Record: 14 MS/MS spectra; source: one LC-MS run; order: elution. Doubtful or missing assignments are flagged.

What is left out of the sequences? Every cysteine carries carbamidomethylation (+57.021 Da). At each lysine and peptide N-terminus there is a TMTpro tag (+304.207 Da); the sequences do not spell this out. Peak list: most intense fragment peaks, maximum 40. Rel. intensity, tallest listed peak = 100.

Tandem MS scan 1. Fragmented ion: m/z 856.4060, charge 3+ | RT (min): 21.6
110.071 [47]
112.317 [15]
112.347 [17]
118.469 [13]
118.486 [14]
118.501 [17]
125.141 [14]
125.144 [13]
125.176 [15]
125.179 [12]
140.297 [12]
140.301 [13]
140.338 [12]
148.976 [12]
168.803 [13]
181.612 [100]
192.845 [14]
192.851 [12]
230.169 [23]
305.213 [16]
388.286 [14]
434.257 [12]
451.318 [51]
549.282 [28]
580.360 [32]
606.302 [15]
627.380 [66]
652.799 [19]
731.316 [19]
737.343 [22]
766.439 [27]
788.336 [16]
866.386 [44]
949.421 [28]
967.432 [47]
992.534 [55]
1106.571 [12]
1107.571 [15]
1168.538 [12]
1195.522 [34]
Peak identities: 451.32: y1 +K | 580.36: y2 +E | 766.44: y3 +W | 992.53: y5 +PE | 1106.57: y6 +N | 434.26: b1 +E | 549.28: b2 +N[Deamidated] | 606.30: b3 +G | 737.34: b4 +M | 866.39: b5 +E | 967.43: b6 +T | 1195.52: b8 +PM | 731.32: b10^2 +HE | 788.34: b11^2 +N | 949.42: b6-H2O | 110.07: immonium H | 305.21: intact tag | 1107.57: y6+i
Candidate sequences:
1. EN[Deamidated]GMETPMHENPEWEK | 99%
Calculated mass: 2566.1965 Da
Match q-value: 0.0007
Species: Homo sapiens
Observed mass: 2566.196 Da

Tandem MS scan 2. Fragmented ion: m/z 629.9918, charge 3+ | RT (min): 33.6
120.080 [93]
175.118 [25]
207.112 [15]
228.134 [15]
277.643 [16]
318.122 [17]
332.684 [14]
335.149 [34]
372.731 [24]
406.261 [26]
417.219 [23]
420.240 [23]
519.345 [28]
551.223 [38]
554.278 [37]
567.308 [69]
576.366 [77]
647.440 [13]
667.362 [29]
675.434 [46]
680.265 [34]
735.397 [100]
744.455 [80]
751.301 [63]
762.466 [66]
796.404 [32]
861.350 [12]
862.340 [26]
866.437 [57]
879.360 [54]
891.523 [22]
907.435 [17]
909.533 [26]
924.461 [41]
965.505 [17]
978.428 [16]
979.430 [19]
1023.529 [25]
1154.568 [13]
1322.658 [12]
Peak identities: 175.12: y1 +R | 335.15: y2 +C | 551.22: y4 +SE | 680.27: y5 +E | 751.30: y6 +A | 879.36: y7 +Q | 978.43: y8 +V | 406.26: b1 +T | 519.35: b2 +L | 576.37: b3 +G | 675.43: b4 +V | 762.47: b5 +S | 909.53: b6 +F | 318.12: y2-NH3 | 861.35: y7-H2O | 862.34: y7-NH3 | 744.46: b5-H2O | 891.52: b6-H2O | 647.44: a4 | 228.13: int(VQ) | 120.08: immonium F | 979.43: y8+i
Candidate sequences:
1. TLGVSFVQAESECR with an M+1 precursor | 99%
Calculated mass: 1885.9529 Da
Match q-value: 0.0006
Species: Homo sapiens
Observed mass: 1886.954 Da (M+1 peak)

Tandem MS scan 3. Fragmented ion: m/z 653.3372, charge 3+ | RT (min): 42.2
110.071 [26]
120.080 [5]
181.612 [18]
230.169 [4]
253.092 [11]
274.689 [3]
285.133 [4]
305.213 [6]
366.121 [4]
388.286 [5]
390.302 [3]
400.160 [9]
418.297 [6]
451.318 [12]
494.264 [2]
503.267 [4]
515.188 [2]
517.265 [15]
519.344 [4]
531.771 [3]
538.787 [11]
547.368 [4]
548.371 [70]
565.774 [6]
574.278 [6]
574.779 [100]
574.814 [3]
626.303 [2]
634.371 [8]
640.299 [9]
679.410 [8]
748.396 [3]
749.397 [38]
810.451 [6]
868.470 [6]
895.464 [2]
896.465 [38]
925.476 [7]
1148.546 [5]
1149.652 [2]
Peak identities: 451.32: y1 +K | 548.37: y2 +P | 274.69: y2^2 | 679.41: y3 +M | 810.45: y4 +M | 925.48: y5 +D | 531.77: y6^2 +H | 418.30: b1 +I | 519.34: b2 +T | 634.37: b3 +D | 749.40: b4 +D | 896.47: b5 +F | 517.27: b6^2 +H | 1148.55: b7 +D | 574.78: b7^2 | 640.30: b8^2 +M | 565.77: b7-H2O^2 | 390.30: a1 | 868.47: a5 | 253.09: int(HD) | 285.13: int(FH) | 400.16: int(DFH) | 515.19: int(DDFH) | 110.07: immonium H | 120.08: immonium F | 305.21: intact tag
Candidate sequences:
1. ITDDFHDMMPK | 99%
Calculated mass: 1956.9935 Da
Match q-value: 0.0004
Species: Homo sapiens
Observed mass: 1956.990 Da
Specificity: one end was not made by the enzyme

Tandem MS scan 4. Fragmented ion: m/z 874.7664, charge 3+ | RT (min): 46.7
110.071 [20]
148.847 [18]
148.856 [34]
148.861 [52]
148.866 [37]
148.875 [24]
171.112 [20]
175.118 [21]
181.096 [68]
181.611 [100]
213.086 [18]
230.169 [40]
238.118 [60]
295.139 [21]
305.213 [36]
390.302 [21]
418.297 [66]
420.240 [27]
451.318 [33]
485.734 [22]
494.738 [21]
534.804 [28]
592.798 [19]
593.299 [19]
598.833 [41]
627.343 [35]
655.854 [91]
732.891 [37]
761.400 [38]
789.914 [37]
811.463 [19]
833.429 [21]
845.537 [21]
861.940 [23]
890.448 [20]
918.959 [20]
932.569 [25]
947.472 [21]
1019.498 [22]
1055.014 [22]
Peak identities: 451.32: y1 +K | 811.46: y4 +CIS | 110.07: immonium H | 305.21: intact tag
Candidate sequences:
1. SYMAQMDQ[Deamidated]ELAHTCISK | 20%
2. GGSDPQRQRHLENSEEPPER | 15%
3. SYMAQ[Deamidated]MDQELAHTCISK | 10%
4. SYMAQMDQELAHTCISK with an M+1 precursor | 10%
Observed mass: 2621.277 Da

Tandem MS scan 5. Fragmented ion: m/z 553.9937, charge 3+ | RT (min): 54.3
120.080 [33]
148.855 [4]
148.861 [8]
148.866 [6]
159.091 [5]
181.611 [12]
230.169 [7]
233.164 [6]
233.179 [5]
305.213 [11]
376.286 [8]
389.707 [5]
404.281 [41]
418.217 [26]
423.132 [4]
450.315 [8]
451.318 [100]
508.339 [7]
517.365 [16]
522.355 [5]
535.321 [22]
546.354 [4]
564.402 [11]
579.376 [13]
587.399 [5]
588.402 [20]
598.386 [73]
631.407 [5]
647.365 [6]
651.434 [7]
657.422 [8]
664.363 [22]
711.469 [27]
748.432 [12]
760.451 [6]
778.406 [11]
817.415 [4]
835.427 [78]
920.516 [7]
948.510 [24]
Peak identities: 451.32: y1 +K | 598.39: y2 +F | 711.47: y3 +L | 404.28: b1 +V | 535.32: b2 +M | 664.36: b3 +E | 778.41: b4 +N | 835.43: b5 +G | 948.51: b6 +L | 817.42: b5-H2O | 376.29: a1 | 920.52: a6 | 120.08: immonium F | 305.21: intact tag
Candidate sequences:
1. VMENGLLFK with an M+1 precursor | 90%
Calculated mass: 1657.9722 Da
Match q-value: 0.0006
Species: Homo sapiens
Observed mass: 1658.959 Da (M+1 peak)

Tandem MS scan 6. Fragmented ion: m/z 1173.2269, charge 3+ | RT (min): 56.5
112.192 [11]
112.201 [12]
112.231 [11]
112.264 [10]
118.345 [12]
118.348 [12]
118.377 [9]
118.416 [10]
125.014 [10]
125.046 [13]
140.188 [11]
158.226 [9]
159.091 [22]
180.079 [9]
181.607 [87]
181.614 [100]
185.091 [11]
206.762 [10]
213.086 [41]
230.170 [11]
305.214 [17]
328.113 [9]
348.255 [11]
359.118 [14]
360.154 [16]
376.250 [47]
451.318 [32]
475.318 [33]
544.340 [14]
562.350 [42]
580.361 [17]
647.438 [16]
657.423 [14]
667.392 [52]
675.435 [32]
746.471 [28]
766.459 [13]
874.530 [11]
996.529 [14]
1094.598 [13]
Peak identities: 451.32: y1 +K | 580.36: y2 +E | 667.39: y3 +S | 766.46: y4 +V | 1094.60: y7 +VND | 376.25: b1 +A | 475.32: b2 +V | 562.35: b3 +S | 675.44: b4 +I | 746.47: b5 +A | 874.53: b6 +Q | 544.34: b3-H2O | 657.42: b4-H2O | 348.26: a1 | 647.44: a4 | 185.09: int(DP-CO) | 213.09: int(DP) | 328.11: int(DPD) | 359.12: int(QDD) | 360.15: int(PDF) | 159.09: immonium W | 305.21: intact tag
Candidate sequences:
1. AVSIAQDDAGADDWETDPDFVNDVSEK | 90%
Calculated mass: 3516.6666 Da
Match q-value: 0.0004
Species: Homo sapiens
Observed mass: 3516.659 Da
Specificity: one end was not made by the enzyme

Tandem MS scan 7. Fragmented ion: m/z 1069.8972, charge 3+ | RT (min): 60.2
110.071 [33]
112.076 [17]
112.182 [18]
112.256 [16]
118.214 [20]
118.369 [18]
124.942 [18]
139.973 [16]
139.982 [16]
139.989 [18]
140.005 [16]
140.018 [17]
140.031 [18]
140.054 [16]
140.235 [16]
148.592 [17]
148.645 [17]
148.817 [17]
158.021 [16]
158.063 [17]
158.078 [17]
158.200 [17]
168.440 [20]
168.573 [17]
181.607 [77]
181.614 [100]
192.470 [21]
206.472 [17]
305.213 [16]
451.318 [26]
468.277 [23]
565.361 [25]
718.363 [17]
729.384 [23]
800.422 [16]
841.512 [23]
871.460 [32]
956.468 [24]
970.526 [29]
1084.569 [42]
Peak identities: 451.32: y1 +K | 565.36: y2 +N | 841.51: y4 +YI | 468.28: b1 +Y | 729.38: b3 +FN | 800.42: b4 +A | 871.46: b5 +A | 970.53: b6 +V | 1084.57: b7 +N | 718.36: b10^2 +HVD | 956.47: b14^2 | 110.07: immonium H | 305.21: intact tag
Candidate sequences:
1. YFNAAVNHVDFSQNVAVANYINK with an M+1 precursor | 85%
2. YFNAAVNHVDFSQNVAVAN[Deamidated]YINK | 10%
Calculated mass: 3205.6806 Da
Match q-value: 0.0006
Species: Homo sapiens
Observed mass: 3206.670 Da (M+1 peak)

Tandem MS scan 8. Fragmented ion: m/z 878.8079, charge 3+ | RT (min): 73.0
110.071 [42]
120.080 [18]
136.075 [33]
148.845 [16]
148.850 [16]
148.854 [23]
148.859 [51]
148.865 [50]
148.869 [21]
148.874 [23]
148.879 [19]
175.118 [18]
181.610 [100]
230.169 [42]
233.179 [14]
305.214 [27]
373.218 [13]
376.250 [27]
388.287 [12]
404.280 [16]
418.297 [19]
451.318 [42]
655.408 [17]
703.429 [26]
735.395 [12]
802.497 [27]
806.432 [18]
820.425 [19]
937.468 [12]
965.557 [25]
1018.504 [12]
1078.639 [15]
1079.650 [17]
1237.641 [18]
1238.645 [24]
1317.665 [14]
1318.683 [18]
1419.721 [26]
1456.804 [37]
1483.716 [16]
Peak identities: 175.12: y1 +R | 373.22: y3 +PT | 1018.50: y9 | 1317.67: y11 +WI | 404.28: b1 +V | 703.43: b4 +LGE | 802.50: b5 +V | 965.56: b6 +Y | 1078.64: b7 +L | 110.07: immonium H | 136.08: immonium Y | 305.21: intact tag | 1079.65: b7+i
Candidate sequences:
1. VLGEVYLHTWITENTSIPTR with an M+1 precursor | 85%
Calculated mass: 2632.4185 Da
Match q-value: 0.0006
Species: Homo sapiens
Observed mass: 2633.402 Da (M+1 peak)

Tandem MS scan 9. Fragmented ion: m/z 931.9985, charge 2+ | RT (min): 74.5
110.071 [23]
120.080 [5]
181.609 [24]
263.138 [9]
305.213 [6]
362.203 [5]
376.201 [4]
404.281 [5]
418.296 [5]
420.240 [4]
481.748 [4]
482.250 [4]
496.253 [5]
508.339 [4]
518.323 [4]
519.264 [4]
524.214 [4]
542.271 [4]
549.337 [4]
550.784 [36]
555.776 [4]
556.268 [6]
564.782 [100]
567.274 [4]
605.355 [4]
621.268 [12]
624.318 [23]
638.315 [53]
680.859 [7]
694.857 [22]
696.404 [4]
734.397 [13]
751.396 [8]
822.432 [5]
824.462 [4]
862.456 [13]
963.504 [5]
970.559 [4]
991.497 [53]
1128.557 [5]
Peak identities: 263.14: y2 +PF | 362.20: y3 +V | 404.28: b1 +V | 518.32: b2 +N | 605.36: b3 +S | 734.40: b4 +E | 862.46: b5 +Q | 991.50: b6 +E | 1128.56: b7 +H | 564.78: b7^2 | 638.32: b8^2 +F | 694.86: b9^2 +L | 751.40: b10^2 +I | 555.78: b7-H2O^2 | 556.27: b7-NH3^2 | 963.50: a6 | 110.07: immonium H | 120.08: immonium F | 305.21: intact tag
Candidate sequences:
1. VNSEQEHFLIVPF | 99%
Calculated mass: 1861.9899 Da
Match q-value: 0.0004
Species: Homo sapiens
Observed mass: 1861.982 Da
Specificity: one end was not made by the enzyme

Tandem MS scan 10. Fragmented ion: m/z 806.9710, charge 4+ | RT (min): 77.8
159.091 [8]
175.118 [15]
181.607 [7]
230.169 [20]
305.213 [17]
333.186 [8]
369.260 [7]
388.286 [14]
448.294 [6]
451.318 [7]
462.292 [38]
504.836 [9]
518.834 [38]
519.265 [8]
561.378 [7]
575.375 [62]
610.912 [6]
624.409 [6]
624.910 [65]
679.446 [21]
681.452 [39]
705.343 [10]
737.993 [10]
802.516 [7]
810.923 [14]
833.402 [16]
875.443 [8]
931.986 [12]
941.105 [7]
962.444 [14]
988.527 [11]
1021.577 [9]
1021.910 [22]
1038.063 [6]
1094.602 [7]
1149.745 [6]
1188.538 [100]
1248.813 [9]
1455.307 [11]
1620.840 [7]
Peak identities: 175.12: y1 +R | 333.19: y3 +SA | 519.27: y4 +W | 705.34: y5 +W | 833.40: y6 +Q | 962.44: y7 +E | 1188.54: y9 +PE | 1620.84: y10 +K | 810.92: y10^2 | 875.44: y11^2 +E | 931.99: y12^2 +I | 988.53: y13^2 +I | 1038.06: y14^2 +V | 1094.60: y15^2 +L | 369.26: b1^2 +K | 462.29: b3^2 +GE | 518.83: b4^2 +I | 1149.75: b5 +L | 575.38: b5^2 | 1248.81: b6 +V | 624.91: b6^2 | 681.45: b7^2 +I | 737.99: b8^2 +I | 802.52: b9^2 +E | 679.45: b10^3 +K | 159.09: immonium W | 305.21: intact tag
Candidate sequences:
1. KGEILVIIEKPEEQWWSAR with an M+1 precursor | 99%
Calculated mass: 3222.8587 Da
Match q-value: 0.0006
Species: Homo sapiens
Observed mass: 3223.855 Da (M+1 peak)

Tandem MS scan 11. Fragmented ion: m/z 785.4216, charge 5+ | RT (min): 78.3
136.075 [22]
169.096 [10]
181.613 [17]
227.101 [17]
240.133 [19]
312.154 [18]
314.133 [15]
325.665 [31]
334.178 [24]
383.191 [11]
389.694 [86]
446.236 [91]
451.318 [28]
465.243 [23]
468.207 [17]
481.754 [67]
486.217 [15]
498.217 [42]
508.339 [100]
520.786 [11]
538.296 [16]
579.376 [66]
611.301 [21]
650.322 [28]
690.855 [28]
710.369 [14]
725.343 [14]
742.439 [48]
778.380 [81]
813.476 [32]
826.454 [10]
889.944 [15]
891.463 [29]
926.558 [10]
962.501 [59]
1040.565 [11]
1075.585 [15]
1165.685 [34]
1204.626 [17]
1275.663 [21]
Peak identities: 451.32: y1 +K | 508.34: y2 +G | 579.38: y3 +A | 742.44: y4 +Y | 813.48: y5 +A | 926.56: y6 +L | 1165.69: y9 +PAA | 465.24: b1 +C | 650.32: b3 +GQ | 778.38: b4 +Q | 891.46: b5 +L | 962.50: b6 +A | 1075.59: b7 +I | 1204.63: b8 +E | 1275.66: b9 +A | 169.10: int(AP) | 227.10: int(PE) | 240.13: int(PAA) | 312.15: int(PVD) | 314.13: int(PES) | 383.19: int(APVD) | 486.22: int(PESAT) | 498.22: int(PVDAD) | 611.30: int(PVDADL) | 136.08: immonium Y
Candidate sequences:
1. CGQQLAIEAPVDADLVSTVPESATPAALAYAGK with an M+1 precursor | 90%
Calculated mass: 3921.0691 Da
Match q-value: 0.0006
Species: Homo sapiens
Observed mass: 3922.072 Da (M+1 peak)

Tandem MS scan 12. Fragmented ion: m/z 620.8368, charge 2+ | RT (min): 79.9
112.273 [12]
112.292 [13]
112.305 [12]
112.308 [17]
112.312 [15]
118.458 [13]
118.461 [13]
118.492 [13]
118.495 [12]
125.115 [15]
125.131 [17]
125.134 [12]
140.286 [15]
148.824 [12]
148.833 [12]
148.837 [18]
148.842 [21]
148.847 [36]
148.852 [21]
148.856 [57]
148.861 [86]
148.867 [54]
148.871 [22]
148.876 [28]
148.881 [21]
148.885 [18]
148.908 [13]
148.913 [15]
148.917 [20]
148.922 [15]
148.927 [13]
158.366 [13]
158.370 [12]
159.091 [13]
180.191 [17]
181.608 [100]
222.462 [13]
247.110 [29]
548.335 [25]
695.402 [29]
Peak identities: 247.11: y2 +PM | 548.34: b3 +TAA | 695.40: b4 +F | 159.09: immonium W
Candidate sequences:
1. TAAFIWPM | 30%
Observed mass: 1239.659 Da

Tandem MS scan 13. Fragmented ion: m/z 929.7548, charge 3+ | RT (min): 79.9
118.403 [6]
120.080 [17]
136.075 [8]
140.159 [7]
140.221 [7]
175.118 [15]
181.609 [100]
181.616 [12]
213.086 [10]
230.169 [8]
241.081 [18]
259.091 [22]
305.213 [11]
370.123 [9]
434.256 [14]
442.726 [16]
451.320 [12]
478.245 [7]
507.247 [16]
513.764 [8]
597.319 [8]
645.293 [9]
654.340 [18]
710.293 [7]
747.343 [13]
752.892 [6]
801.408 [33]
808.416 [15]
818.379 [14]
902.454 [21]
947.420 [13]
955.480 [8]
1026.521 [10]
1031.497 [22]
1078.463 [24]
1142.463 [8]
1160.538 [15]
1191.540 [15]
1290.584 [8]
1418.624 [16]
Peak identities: 175.12: y1 +R | 710.29: y5 | 1142.46: y9 | 434.26: b1 +E | 597.32: b2 +Y | 654.34: b3 +G | 801.41: b4 +F | 902.45: b5 +T | 1031.50: b6 +E | 1160.54: b7 +E | 1418.62: b9 +EE | 747.34: y6-CH4SO | 818.38: y7-CH4SO | 947.42: y8-CH4SO | 1078.46: y9-CH4SO | 1191.54: y10-CH4SO | 120.08: immonium F | 136.08: immonium Y | 305.21: intact tag
Candidate sequences:
1. EYGFTEEEEIIMEATCLM[Oxidation]DR with an M+1 precursor | 90%
2. EYGFTEEEEIIM[Oxidation]EATCLMDR with an M+1 precursor | 5%
Calculated mass: 2785.2457 Da
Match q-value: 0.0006
Species: Homo sapiens
Observed mass: 2786.243 Da (M+1 peak)

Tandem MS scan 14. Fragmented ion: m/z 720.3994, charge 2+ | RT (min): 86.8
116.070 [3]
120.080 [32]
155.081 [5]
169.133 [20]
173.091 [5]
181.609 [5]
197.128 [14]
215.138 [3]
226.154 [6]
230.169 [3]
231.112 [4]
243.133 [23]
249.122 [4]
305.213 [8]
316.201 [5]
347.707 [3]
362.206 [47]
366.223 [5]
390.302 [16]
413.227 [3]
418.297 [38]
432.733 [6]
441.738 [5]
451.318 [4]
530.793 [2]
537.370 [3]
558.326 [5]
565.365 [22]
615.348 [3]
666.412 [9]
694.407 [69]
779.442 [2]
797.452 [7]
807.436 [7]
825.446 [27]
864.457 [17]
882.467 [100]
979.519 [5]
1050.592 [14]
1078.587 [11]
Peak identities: 215.14: y2 +T[Dehydrated]L | 362.21: y3 +F | 558.33: y5 +PV | 615.35: y6 +G | 418.30: b1 +I | 565.37: b2 +F | 694.41: b3 +E | 825.45: b4 +M | 882.47: b5 +G | 979.52: b6 +P | 1078.59: b7 +V | 197.13: y2-H2O | 807.44: b4-H2O | 864.46: b5-H2O | 390.30: a1 | 537.37: a2 | 666.41: a3 | 797.45: a4 | 1050.59: a7 | 155.08: int(GP) | 231.11: int(FT[Dehydrated]) | 120.08: immonium F | 305.21: intact tag
Candidate sequences:
1. IFEMGPVFT[Dehydrated]L | 85%
Calculated mass: 1438.7855 Da
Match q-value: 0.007
Species: Homo sapiens
Observed mass: 1438.784 Da

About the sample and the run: The sample under study is from Homo sapiens. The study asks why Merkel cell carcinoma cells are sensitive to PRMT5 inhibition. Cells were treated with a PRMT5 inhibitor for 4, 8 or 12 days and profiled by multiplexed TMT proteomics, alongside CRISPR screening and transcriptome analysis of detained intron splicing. Urea lysis, reduction and alkylation, chloroform-methanol precipitation, LysC/trypsin digestion, TMT labelling, basic pH reversed-phase fractionation (96 concatenated to 24, 12 analysed), LC-MS/MS on Orbitrap Eclipse. Digestion of the proteins employed trypsin. Mass spectrometer Orbitrap Eclipse, fragmentation HCD.